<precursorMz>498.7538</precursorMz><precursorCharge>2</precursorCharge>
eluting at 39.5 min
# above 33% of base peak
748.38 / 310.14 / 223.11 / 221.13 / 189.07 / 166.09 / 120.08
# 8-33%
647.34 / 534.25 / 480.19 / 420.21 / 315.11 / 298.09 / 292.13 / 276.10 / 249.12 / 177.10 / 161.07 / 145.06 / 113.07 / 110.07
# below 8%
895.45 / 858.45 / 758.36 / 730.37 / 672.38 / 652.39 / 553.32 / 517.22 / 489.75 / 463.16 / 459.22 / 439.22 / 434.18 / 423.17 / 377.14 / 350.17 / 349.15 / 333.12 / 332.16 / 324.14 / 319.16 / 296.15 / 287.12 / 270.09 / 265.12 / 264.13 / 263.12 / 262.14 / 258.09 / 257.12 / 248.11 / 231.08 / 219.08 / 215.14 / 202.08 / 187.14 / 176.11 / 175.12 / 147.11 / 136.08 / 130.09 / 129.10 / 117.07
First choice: TFTLNTGDK, 0.99
Monoisotopic mass: 995.4924 Da
Share of listed intensity explained: 32%
Bonds covered: 8 of 8
Taxon: Phaffia rhodozyma
Observed mass: 995.493 Da
Residues whose order the peaks leave open: none
Marked peaks:
147.11	y1+
262.14	y2+
319.16	y3+
420.21	y4+
534.25	y5+
647.34	y6+
748.38	y7+
895.45	y8+
249.12	b2+
350.17	b3+
129.10	y1-H2O+
130.09	y1-NH3+
517.22	y5-NH3+
730.37	y7-H2O+
439.22	y8-H2O++
332.16	b3-H2O+
221.13	a2+
489.75	precursor-H2O++
120.08	imm. F

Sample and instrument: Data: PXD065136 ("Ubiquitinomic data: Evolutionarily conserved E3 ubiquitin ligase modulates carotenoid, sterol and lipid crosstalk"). The sample analysed here came from Phaffia rhodozyma. The sample: strain: CBS 6938; genotype: wild type; material: cells; time: 12 h culture; extract: K-ε-GG ubiquitin remnant peptide enrichment. The peptides result from digestion with trypsin. Which instrument and fragmentation? Q Exactive HF-X and HCD.